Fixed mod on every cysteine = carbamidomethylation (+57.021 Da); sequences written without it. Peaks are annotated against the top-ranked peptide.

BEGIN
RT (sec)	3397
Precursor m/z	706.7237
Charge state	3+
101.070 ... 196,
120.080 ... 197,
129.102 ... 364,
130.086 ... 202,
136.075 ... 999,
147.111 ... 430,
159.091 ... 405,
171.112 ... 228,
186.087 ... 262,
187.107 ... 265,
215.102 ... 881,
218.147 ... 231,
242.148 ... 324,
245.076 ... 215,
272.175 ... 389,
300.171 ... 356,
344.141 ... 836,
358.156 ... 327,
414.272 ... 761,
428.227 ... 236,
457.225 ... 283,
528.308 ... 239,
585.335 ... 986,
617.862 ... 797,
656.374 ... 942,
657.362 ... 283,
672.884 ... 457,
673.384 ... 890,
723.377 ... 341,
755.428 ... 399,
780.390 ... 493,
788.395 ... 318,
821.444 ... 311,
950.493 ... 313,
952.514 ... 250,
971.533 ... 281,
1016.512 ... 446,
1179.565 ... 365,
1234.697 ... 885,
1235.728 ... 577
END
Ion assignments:
| m/z | ion |
|---|---|
| 147.11 | y1 |
| 218.15 | y2 |
| 414.27 | y4 |
| 1234.70 | y12 |
| 617.86 | y12++ |
| 952.51 | y17++ |
| 215.10 | b2 |
| 344.14 | b3 |
| 457.23 | b4 |
| 129.10 | y1-H2O |
| 130.09 | y1-NH3 |
| 672.88 | y13-H2O++ |
| 673.38 | y13-NH3++ |
| 187.11 | a2 |
| 171.11 | VA internal |
| 242.15 | IQ internal |
| 245.08 | DE internal |
| 358.16 | DEL internal |
| 428.23 | WIQ internal |
| 101.07 | imm Q |
| 159.09 | imm W |
Candidates:
1) VDELWIQPSSSLLHVPVAK	90%
PTMs: none
Calculated monoisotopic mass: 2117.1521 Da
Bonds covered: 7 of 18
Species: Bacillus subtilis
Order taken from the database: V1-D2, W5-Q7, P8-V15, P16-V17

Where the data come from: Derived from Bacillus subtilis. Experimental condition: strain: NCIB3610. The protease used was trypsin. MS used: Q Exactive.